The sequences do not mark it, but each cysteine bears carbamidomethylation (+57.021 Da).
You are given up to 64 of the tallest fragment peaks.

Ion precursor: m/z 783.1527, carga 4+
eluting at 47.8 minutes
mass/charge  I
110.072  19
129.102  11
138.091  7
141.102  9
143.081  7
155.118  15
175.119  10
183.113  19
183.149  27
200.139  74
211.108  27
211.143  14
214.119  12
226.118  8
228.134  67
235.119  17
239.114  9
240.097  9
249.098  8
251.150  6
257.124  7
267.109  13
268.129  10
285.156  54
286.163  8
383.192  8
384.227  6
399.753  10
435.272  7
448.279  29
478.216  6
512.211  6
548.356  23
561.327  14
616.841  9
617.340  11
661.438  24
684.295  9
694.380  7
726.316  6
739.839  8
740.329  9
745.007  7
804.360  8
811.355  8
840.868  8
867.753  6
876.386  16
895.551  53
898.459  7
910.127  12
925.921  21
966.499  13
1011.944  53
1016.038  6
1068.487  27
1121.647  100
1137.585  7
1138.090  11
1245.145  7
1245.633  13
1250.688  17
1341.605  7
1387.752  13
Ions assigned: y1 +R (175.119), y3 +LF (435.272), y4 +L (548.356), y5 +I (661.438), y6++ +H (399.753), y7 +P (895.551), y7++ (448.279), y9 +PE (1121.647), y9++ (561.327), y10 +E (1250.688), y11 +H (1387.752), y11++ (694.380), y15++ (966.499), y16++ +V (1016.038), y18++ +GW (1137.585), b2 +NL (228.134), b3 +G (285.156), b4 +V (384.227), y10-H2O++ (616.841), y10-NH3++ (617.340), b2-NH3 (211.108), b3-NH3 (268.129), a2 (200.139), PH internal (235.119), HE-CO internal (239.114), HE-H2O internal (249.098), IH internal (251.150), QQ internal (257.124), HE internal (267.109), immonium H (110.072), y18++ isotope (1138.090)
Possible identities:
1. NLGVQQSQGWVHYMIHEPEPHILLFR as its M+1 isotope (very likely, 90%)
Modifications: none | Formula: C144H214N40O37S | Calculated monoisotopic mass: 3127.5814 Da | Matched intensity: 63% | Protein: Cyclin-dependent kinases regulatory subunit 1 (CKS1B, P61024) | Species: Homo sapiens | Order not shown by the fragments: N1-L2, Q5-Q8, G9-W10, H12-I15, P18-E19, L24-F25

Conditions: Sample origin: Homo sapiens. Enzyme used for proteolysis: trypsin. Fragmentation was carried out by HCD.